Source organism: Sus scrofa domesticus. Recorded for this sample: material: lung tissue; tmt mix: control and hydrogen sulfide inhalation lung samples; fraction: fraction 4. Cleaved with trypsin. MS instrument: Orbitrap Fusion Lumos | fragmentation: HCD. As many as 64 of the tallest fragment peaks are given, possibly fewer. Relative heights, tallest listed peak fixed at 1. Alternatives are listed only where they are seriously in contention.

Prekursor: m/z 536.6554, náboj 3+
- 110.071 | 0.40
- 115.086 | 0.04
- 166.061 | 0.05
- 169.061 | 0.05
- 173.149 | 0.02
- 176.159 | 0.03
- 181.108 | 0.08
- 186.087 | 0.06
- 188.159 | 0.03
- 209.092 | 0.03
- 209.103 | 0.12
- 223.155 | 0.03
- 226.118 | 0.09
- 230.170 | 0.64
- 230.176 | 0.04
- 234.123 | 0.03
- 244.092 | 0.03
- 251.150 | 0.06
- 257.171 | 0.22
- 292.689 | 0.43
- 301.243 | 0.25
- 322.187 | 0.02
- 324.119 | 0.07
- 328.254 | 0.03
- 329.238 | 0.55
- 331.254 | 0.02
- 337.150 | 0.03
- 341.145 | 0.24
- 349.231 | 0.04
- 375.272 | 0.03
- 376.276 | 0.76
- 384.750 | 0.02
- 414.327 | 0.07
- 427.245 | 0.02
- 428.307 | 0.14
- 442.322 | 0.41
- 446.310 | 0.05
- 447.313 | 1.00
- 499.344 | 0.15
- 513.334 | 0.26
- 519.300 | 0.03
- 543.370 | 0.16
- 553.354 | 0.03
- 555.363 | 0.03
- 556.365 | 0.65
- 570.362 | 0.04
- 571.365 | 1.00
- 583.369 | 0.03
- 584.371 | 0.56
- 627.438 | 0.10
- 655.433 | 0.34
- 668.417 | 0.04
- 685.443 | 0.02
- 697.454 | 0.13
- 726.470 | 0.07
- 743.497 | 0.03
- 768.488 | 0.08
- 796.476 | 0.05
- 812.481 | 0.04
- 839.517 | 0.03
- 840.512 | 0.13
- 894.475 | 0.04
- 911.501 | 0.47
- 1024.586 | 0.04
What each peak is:
* 376.276 = y1
* 447.313 = y2
* 584.371 = y3
* 292.689 = y3(2+)
* 697.454 = y4
* 349.231 = y4(2+)
* 812.481 = y5
* 519.300 = y7(2+)
* 427.245 = y9(3+)
* 329.238 = b1
* 442.322 = b2
* 571.365 = b3
* 668.417 = b4
* 796.476 = b5
* 911.501 = b6
* 1024.586 = b7
* 553.354 = b3-H2O
* 894.475 = b6-NH3
* 301.243 = a1
* 414.327 = a2
* 543.370 = a3
* 181.108 = internal HA-CO
* 209.103 = internal HA
* 223.155 = internal IH-CO
* 226.118 = internal PQ
* 244.092 = internal QD
* 251.150 = internal IH
* 322.187 = internal IHA
* 341.145 = internal PQD
* 110.071 = imm H
* 230.170 = tag ion
Candidate sequences: {"(+229.16)-VIEPQDIHAK(+229.16)": "99%"}
Modifications: a TMT 6/10/11-plex tag on the N-terminus and a TMT 6/10/11-plex tag on K10; Theoretical neutral mass: 1606.9448 Da; Precursor mass error: -0.3 ppm; Backbone bonds with an ion: 9 of 9; Observed mass: 1606.944 Da; Stretches of unproven order: none
Apparently also in the isolation window: (+229.16)-VVAGVANALAHK(+229.16) [z=3] - b2 428.307, b3 499.344, y2 513.334, b4 556.365, b5 655.433, b6 726.470, y5 768.488, b7 840.512